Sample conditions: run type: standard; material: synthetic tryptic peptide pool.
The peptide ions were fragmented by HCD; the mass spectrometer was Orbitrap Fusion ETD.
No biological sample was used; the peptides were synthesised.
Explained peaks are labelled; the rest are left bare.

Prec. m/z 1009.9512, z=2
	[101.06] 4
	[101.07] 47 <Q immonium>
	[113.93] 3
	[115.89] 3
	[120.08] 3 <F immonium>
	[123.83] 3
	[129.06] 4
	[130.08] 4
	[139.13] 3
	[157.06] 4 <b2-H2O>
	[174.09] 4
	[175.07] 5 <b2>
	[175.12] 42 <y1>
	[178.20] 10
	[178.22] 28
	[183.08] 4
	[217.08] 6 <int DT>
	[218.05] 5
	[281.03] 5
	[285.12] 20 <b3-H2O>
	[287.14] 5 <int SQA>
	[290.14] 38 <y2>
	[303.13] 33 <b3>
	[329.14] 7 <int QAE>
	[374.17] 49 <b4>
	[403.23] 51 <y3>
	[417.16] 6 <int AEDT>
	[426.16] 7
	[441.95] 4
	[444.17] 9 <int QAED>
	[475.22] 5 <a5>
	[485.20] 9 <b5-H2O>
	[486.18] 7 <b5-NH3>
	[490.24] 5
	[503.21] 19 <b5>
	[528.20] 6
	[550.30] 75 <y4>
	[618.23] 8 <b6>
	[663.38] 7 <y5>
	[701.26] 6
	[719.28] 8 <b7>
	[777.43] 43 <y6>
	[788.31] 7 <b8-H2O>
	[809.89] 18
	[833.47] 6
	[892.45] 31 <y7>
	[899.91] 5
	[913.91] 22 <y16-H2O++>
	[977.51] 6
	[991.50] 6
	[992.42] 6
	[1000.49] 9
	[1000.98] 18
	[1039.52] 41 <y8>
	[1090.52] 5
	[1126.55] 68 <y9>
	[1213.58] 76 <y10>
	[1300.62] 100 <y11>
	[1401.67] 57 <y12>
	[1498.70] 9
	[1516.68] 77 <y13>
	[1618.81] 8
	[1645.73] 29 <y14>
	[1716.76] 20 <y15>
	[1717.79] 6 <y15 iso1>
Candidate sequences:
  SSQAEDTSSSFDNLFIDR [0.99]
Modifications: none; Elemental formula: C84H127N23O35; Precursor mass error: +0.7 ppm; Explained intensity: 84%; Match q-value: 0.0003; Cleavage: one end was not made by the enzyme; Stretches of unproven order: none